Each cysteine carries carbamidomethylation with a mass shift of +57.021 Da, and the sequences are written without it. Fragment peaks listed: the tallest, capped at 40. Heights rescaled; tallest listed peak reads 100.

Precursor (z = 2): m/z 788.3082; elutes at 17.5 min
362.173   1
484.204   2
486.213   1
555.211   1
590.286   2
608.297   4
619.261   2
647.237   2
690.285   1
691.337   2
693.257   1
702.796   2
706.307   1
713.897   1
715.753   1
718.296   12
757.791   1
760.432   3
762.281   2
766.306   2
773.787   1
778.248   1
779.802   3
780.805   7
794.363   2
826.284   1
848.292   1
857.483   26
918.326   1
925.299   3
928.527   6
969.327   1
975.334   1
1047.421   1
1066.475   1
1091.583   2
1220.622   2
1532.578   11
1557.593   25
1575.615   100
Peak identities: b5+ (486.213), y5-H2O+ (590.286), y5+ (608.297), p-NH3++ (779.802), y8+ (918.326), p+ (1575.615)
Shortlist:
- GDAELATAADPNYSK and an iron(III) ion in place of three protons (+52.911 Da), position not fixed by the fragments 40%

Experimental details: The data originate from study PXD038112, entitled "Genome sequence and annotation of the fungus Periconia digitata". The sample analysed here came from Periconia digitata. Recorded for this sample: strain: Y3 (CNCM I-4278); material: mycelium. Protein cleavage by trypsin. Instrument used: timsTOF Pro.